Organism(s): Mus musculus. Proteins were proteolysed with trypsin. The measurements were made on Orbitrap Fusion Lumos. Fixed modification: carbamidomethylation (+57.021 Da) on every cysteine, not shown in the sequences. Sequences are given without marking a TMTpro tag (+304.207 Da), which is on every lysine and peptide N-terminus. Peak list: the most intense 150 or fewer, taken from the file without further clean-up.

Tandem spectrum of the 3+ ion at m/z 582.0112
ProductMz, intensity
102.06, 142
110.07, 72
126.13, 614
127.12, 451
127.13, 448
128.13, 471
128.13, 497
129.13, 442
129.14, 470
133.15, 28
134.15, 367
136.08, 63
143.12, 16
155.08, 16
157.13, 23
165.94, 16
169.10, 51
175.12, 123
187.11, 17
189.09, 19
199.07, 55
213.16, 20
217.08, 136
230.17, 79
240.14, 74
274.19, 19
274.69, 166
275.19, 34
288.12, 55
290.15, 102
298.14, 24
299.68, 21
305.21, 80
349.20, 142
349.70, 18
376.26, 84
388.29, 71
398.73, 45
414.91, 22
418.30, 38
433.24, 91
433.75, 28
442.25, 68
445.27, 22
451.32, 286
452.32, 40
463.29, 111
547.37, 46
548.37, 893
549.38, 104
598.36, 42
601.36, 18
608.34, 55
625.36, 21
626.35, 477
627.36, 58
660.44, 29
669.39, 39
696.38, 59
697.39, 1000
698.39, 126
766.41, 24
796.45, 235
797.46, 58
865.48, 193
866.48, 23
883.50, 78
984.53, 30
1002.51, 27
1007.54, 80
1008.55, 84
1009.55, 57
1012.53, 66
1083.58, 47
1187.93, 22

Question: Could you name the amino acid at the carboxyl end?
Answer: Lysine, symbol K.

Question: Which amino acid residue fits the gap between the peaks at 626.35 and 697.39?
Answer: The spacing of 71.04 matches alanine (A), whose residue mass is 71.04.

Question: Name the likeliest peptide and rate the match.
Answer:
  ASYAVSEAIPK, confident, 99%

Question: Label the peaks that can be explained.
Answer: 451.32 y1+, 548.37 y2+, 274.69 y2++, 463.29 b2+, 626.35 b3+, 697.39 b4+, 796.45 b5+, 1012.53 b7+, 1083.58 b8+, 445.27 b2-H2O+, 608.34 b3-H2O+, 865.48 b6-H2O+, 598.36 a3+, 669.39 a4+, 984.53 a7+, 169.10 internal-VS-H2O, 187.11 internal-VS, 189.09 internal-SE-CO, 199.07 internal-SE-H2O, 217.08 internal-SE, 288.12 internal-SEA, 102.06 imm(E), 136.08 imm(Y), 305.21 cleaved tag, 126.13 tag reporter, 127.12 tag reporter, 127.13 tag reporter, 128.13 tag reporter, 128.13 tag reporter, 129.13 tag reporter, 129.14 tag reporter, 133.15 tag reporter, 134.15 tag reporter, 275.19 y2++ isotope, 452.32 y1+ isotope, 549.38 y2+ isotope, 627.36 b3+ isotope, 698.39 b4+ isotope, 797.46 b5+ isotope, 866.48 b6-H2O+ isotope